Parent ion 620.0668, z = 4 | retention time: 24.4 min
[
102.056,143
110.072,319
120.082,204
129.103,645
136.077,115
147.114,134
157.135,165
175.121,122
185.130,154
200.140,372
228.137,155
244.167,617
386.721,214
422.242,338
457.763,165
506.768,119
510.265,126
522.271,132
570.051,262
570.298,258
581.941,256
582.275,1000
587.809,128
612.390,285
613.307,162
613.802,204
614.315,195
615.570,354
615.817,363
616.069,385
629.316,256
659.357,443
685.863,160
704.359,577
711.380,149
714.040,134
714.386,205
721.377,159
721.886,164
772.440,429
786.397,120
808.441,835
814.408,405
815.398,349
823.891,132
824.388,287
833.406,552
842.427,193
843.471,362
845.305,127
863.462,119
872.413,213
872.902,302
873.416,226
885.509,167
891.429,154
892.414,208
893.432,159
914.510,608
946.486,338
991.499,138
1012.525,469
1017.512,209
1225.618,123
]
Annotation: 102.056 a1, 110.072 imm. H, 120.082 imm. F, 136.077 imm. Y, 175.121 y1, 522.271 b5, 570.051 y20++++, 570.298 y20++++ M+1, 587.809 y21++++, 615.570 parent-H2O++++, 615.817 parent-NH3++++, 616.069 parent-NH3++++ M+1, 629.316 y10++, 685.863 y11++, 714.040 b20+++, 721.377 y12++, 814.408 y6, 833.406 b8-NH3
Candidates, best first: {"EAHALAEKGEALTADRFSEIYR": "90%"}
Modifications: none | Monoisotopic mass: 2476.2347 Da | Error: +1.4 ppm | Backbone bonds with an ion: 9 of 21 | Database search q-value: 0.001 | Stretches of unproven order: H3-L5, A6-E10, T13-R16, F17-I20

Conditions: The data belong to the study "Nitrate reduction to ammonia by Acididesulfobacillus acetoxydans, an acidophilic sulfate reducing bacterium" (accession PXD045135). Organism of origin: Acididesulfobacillus acetoxydans. The sample: strain: DSM 29876; material: cells; medium: anoxic basal medium with glycerol and yeast extract; time: mid-exponential phase; treatment: nitrate as electron acceptor (20 mM nitrate). Digestion was done with trypsin. Spectra from Orbitrap Exploris 480, fragmentation method HCD.